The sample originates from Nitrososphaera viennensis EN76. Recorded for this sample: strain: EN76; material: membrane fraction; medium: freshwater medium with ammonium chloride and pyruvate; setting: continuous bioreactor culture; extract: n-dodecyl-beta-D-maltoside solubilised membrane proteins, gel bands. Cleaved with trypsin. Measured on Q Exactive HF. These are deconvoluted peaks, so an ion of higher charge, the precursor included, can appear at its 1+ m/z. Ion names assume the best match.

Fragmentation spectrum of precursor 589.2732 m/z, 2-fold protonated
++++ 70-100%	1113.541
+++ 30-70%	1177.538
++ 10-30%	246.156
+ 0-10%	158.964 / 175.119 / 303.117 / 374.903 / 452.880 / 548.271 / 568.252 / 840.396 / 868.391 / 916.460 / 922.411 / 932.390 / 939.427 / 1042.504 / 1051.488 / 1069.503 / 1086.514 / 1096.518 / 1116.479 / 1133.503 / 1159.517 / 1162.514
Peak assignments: 175.119 -> y1, 246.156 -> y2, 916.460 -> y8, 932.390 -> b8, 868.391 -> b8-CH4SO, 939.427 -> b9-CH4SO, 1177.538 -> p
What it could be:
1. NM[Oxidation]HTIAPEAR plus a sodium ion in place of a proton (+21.982 Da), site not determined, 40%
2. another sequence or form, 60%
Measured neutral mass: 1176.532 Da